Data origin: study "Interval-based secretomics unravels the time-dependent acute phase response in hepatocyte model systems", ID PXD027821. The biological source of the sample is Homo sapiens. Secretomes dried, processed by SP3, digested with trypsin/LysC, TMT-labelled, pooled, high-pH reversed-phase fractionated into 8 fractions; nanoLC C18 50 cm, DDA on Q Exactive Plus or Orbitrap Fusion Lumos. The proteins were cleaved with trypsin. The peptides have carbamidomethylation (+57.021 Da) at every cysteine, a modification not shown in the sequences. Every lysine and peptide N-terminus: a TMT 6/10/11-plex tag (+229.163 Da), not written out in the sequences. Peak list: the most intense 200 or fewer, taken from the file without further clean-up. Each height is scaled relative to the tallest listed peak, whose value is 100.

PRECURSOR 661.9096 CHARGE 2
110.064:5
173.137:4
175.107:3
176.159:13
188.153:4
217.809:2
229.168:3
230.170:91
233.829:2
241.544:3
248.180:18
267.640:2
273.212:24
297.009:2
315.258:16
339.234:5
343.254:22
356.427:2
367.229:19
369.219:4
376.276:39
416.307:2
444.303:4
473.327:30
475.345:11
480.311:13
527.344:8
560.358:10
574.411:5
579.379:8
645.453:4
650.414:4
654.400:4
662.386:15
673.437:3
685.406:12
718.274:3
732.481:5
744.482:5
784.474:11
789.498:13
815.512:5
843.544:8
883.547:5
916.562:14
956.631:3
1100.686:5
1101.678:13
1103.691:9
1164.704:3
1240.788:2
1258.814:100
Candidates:
* LTM[Oxidation]SAVVK | almost certain
Monoisotopic mass: 1321.8045 Da
Mass error: +0.1 ppm
Explained intensity: 39%
Backbone bonds with an ion: 7 of 7
Protein: DNA-directed RNA polymerase III subunit RPC3 (POLR3C, Q9BUI4)
Residues: 116-123
Organism: Homo sapiens
Residues the ladder does not order: none
Labelled peaks:
230.170 intact tag
315.258 a(1)
343.254 b(1)
376.276 y(1)
416.307 a(2)
444.303 b(2)
475.345 y(2)
574.411 y(3)
645.453 y(4)
685.406 b(5)-CH4SO
732.481 y(5)
784.474 b(6)-CH4SO
883.547 b(7)-CH4SO
916.562 y(7)-CH4SO